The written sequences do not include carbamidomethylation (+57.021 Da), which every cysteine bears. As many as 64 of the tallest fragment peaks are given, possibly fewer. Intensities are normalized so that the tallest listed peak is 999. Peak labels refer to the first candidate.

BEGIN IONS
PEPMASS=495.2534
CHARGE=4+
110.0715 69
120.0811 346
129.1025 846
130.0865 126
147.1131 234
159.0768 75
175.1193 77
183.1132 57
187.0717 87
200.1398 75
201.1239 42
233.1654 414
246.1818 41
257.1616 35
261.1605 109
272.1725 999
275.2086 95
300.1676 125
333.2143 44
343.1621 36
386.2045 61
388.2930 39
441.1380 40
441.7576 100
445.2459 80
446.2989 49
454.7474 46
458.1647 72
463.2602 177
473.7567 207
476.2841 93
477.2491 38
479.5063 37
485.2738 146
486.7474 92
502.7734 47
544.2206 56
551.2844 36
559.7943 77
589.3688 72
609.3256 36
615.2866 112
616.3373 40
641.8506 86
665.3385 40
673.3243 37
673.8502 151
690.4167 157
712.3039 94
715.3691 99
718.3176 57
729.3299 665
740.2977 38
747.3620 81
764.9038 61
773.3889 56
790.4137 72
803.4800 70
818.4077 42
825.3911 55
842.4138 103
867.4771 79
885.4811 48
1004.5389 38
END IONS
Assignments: 147.1131 -> y1, 275.2086 -> y2, 388.2930 -> y3, 867.4771 -> y7, 1004.5389 -> y8, 502.7734 -> y8++, 559.7943 -> y9++, 616.3373 -> y10++, 673.8502 -> y11++, 200.1398 -> b2, 257.1616 -> b3, 386.2045 -> b4, 485.2738 -> b5, 129.1025 -> y1-H2O, 130.0865 -> y1-NH3, 803.4800 -> y7-CH4SO, 551.2844 -> y9-NH3++, 641.8506 -> y11-CH4SO++, 665.3385 -> y11-NH3++, 183.1132 -> b2-NH3, 120.0811 -> b3-H2O++, 615.2866 -> b6-NH3, 729.3299 -> b7-H2O, 842.4138 -> b8-H2O, 343.1621 -> int. DLN, 110.0715 -> imm H
Suggested sequence: AKGEVM(ox)DLNHGQM(ox)FLKK
Confidence: 99%
Modifications: oxidation on M6 and oxidation on M13 | Calculated mass: 1976.9812 Da | Bonds covered: 12 of 16 | Observed mass: 1976.984 Da | Residues whose order the peaks leave open: A1-K2, G11-F14

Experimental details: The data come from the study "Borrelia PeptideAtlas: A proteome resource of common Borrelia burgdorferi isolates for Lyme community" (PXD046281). The biological source of the sample is Borreliella burgdorferi. Sample details: run type: fraction series; strain: B31-5A4; extract: total proteome, high pH reversed-phase fractionation; fraction: fraction 13.